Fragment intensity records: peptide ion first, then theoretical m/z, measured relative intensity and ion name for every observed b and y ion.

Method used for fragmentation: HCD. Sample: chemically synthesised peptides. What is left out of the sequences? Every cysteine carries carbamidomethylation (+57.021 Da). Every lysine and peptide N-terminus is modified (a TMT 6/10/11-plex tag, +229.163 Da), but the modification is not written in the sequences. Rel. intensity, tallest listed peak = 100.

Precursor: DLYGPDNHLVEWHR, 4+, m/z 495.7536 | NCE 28
(175.119,7%) y_1
(249.632,3%) y_3(2+)
(312.178,7%) y_2
(345.197,19%) b_1
(364.190,2%) y_8(3+)
(420.230,1%) y_6(2+)
(434.883,22%) y_10(3+)
(453.890,14%) y_11(3+)
(458.281,100%) b_2
(498.257,10%) y_3
(508.244,1%) y_12(3+)
(545.781,9%) y_8(2+)
(571.277,3%) b_8(2+)
(603.294,11%) y_9(2+)
(621.345,17%) b_3
(627.300,13%) y_4
(627.819,3%) b_9(2+)
(651.821,37%) y_10(2+)
(677.354,3%) b_10(2+)
(678.366,18%) b_4
(680.331,54%) y_11(2+)
(726.368,14%) y_5
(741.875,2%) b_11(2+)
(761.863,2%) y_12(2+)
(839.452,7%) y_6
(890.446,1%) b_6
(976.511,2%) y_7
(1004.489,1%) b_7

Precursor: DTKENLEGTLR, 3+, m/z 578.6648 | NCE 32
(175.119,76%) y_1
(345.197,24%) b_1
(446.272,41%) y_4
(466.776,29%) b_4(2+)
(523.798,41%) b_5(2+)
(575.315,12%) y_5
(580.340,35%) b_6(2+)
(644.861,100%) b_7(2+)
(673.372,53%) b_8(2+)
(688.399,12%) y_6
(695.399,76%) y_10(2+)
(723.896,94%) b_9(2+)
(780.438,82%) b_10(2+)
(802.442,24%) y_7
(931.484,12%) y_8

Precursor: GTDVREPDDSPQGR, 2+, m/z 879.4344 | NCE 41
(175.119,23%) y_1
(232.140,6%) y_2
(287.192,5%) b_1
(388.239,5%) b_2
(457.252,12%) y_4
(503.266,52%) b_3
(544.284,100%) y_5
(550.283,5%) b_8(2+)
(602.335,6%) b_4
(607.796,19%) b_9(2+)
(628.305,23%) y_11(2+)
(659.311,22%) y_6
(758.436,6%) b_5
(871.390,29%) y_8
(887.478,4%) b_6
(1000.433,6%) y_9
(1099.558,14%) b_8
(1214.585,19%) b_9

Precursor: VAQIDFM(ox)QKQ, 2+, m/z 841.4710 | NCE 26
(147.076,3%) y_1
(329.239,60%) b_1
(400.276,32%) b_2
(504.334,15%) y_2
(528.334,46%) b_3
(632.393,17%) y_3
(641.418,39%) b_4
(756.445,100%) b_5
(768.436,95%) b_9(2+)
(903.514,19%) b_6
(926.497,55%) y_5
(1041.524,37%) y_6
(1050.549,8%) b_7
(1154.608,16%) y_7
(1178.608,7%) b_8
(1282.666,16%) y_8
(1353.703,50%) y_9

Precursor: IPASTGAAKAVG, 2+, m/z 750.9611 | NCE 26
(343.254,100%) b_1
(511.344,3%) b_3
(579.838,12%) y_11(2+)
(598.376,2%) b_4
(603.403,3%) y_4
(628.392,10%) b_9(2+)
(663.911,13%) b_10(2+)
(674.440,3%) y_5
(699.424,3%) b_5
(713.445,24%) b_11(2+)
(745.477,2%) y_6
(802.498,5%) y_7
(827.482,1%) b_7
(898.520,1%) b_8
(903.546,3%) y_8
(990.578,5%) y_9
(1061.615,2%) y_10
(1158.668,95%) y_11

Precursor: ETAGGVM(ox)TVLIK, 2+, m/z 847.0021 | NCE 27
(359.213,43%) b_1
(376.276,100%) y_1
(460.260,29%) b_2
(489.360,43%) y_2
(531.298,29%) b_3
(602.444,43%) y_3
(701.512,14%) y_4
(744.409,29%) b_6
(802.560,14%) y_5
(1317.729,14%) b_11